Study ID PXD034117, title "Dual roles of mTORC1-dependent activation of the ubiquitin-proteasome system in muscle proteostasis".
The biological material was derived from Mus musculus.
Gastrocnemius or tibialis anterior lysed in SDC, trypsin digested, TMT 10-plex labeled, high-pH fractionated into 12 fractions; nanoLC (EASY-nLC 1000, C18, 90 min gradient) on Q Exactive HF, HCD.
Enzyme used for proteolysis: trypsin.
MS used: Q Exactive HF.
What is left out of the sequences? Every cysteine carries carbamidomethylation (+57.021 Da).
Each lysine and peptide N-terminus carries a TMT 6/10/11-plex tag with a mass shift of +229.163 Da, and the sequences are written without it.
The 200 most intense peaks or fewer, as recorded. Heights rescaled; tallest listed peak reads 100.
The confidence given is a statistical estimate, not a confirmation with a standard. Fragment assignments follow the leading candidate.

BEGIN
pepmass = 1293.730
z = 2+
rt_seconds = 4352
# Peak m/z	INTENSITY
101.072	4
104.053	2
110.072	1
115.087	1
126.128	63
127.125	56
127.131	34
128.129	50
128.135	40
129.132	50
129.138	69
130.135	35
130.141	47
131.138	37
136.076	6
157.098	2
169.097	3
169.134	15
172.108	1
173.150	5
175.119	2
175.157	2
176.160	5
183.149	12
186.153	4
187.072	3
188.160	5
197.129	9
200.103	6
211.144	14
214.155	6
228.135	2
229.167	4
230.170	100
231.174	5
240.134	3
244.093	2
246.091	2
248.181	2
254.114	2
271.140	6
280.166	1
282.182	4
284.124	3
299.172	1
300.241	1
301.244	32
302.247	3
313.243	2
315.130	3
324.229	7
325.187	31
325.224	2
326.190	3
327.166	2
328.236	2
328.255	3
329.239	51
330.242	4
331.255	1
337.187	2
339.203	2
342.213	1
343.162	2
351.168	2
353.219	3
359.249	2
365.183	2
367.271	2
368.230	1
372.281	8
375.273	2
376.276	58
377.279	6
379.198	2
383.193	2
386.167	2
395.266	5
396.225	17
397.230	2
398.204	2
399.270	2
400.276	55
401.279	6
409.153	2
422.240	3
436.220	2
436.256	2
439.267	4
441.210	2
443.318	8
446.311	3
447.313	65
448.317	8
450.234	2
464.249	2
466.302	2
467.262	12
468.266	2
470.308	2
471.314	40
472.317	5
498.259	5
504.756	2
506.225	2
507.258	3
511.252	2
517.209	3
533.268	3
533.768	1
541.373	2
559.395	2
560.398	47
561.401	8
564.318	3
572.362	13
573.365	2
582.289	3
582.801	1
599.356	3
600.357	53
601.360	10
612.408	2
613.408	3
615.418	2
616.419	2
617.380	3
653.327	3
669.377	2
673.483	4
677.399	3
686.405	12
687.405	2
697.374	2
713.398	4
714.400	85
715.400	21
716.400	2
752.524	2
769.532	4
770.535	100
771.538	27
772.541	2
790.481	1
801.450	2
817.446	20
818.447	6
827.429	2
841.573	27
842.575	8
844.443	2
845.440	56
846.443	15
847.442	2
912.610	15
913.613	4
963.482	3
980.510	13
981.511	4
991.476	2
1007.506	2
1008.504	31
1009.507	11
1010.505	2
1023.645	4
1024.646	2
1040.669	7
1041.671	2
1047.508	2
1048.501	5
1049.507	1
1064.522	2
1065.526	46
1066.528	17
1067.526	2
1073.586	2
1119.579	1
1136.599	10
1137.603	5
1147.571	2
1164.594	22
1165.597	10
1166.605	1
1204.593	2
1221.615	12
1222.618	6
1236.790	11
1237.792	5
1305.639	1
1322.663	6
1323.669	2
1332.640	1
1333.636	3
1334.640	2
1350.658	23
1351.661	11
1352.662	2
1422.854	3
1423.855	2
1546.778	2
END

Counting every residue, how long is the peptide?
The peptide is 21 residues long.

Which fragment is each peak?
376.276: y1, 447.313: y2, 560.398: y3, 673.483: y4, 770.535: y5, 841.573: y6, 912.610: y7, 1040.669: y8, 1236.790: y10, 1422.854: y12, 329.239: b1, 400.276: b2, 471.314: b3, 600.357: b4, 714.400: b5, 845.440: b6, 1008.504: b7, 1065.526: b8, 1164.594: b9, 1221.615: b10, 1350.658: b11, 1546.778: b13, 359.249: y1-NH3, 1023.645: y8-NH3, 697.374: b5-NH3, 827.429: b6-H2O, 991.476: b7-NH3, 1047.508: b8-H2O, 1048.501: b8-NH3, 1147.571: b9-NH3, 1204.593: b10-NH3, 1332.640: b11-H2O, 1333.636: b11-NH3, 301.244: a1, 372.281: a2, 443.318: a3, 572.362: a4, 686.405: a5, 817.446: a6, 980.510: a7, 1136.599: a9, 1322.663: a11, 157.098: internal GV, 169.097: internal AP, 169.134: internal PV-CO, 172.108: internal QA-CO, 183.149: internal PI-CO, 187.072: internal GE, 197.129: internal PV, 200.103: internal QA, 211.144: internal PI, 228.135: internal VQ, 240.134: internal AAP, 244.093: internal EN, 246.091: internal NM, 271.140: internal QAA, 282.182: internal API, 284.124: internal GEP, 299.172: internal VQA, 315.130: internal AEN, 324.229: internal PII, 325.187: internal PVQ, 343.162: internal GVGE, 353.219: internal AAPI, 383.193: internal VGEP, 386.167: internal AAEN, 395.266: internal APII, 396.225: internal PVQA, 409.153: internal NMY, 467.262: internal PVQAA, 564.318: internal PVQAAP, 101.072: imm Q, 104.053: imm M, 136.076: imm Y, 230.170: tag ion, 126.128: reporter, 127.125: reporter, 127.131: reporter, 128.129: reporter, 128.135: reporter, 129.132: reporter, 129.138: reporter, 130.135: reporter, 130.141: reporter, 131.138: reporter, 231.174: tag ion isotope, 302.247: a1 isotope, 326.190: internal PVQ isotope, 330.242: b1 isotope, 377.279: y1 isotope, 397.230: internal PVQA isotope, 401.279: b2 isotope, 448.317: y2 isotope, 468.266: internal PVQAA isotope, 472.317: b3 isotope, 561.401: y3 isotope, 573.365: a4 isotope, 601.360: b4 isotope, 687.405: a5 isotope, 715.400: b5 isotope, 716.400: b5 2nd isotope, 771.538: y5 isotope, 772.541: y5 2nd isotope, 818.447: a6 isotope, 842.575: y6 isotope, 846.443: b6 isotope, 847.442: b6 2nd isotope, 913.613: y7 isotope, 981.511: a7 isotope, 1009.507: b7 isotope, 1010.505: b7 2nd isotope, 1024.646: y8-NH3 isotope, 1041.671: y8 isotope, 1049.507: b8-NH3 isotope, 1066.528: b8 isotope, 1067.526: b8 2nd isotope, 1137.603: a9 isotope, 1165.597: b9 isotope, 1166.605: b9 2nd isotope, 1222.618: b10 isotope, 1237.792: y10 isotope, 1323.669: a11 isotope, 1334.640: b11-NH3 isotope, 1351.661: b11 isotope, 1352.662: b11 2nd isotope, 1423.855: y12 isotope

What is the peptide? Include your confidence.
VAAENMYGVGEPVQAAPIIAK [almost certain, 99%]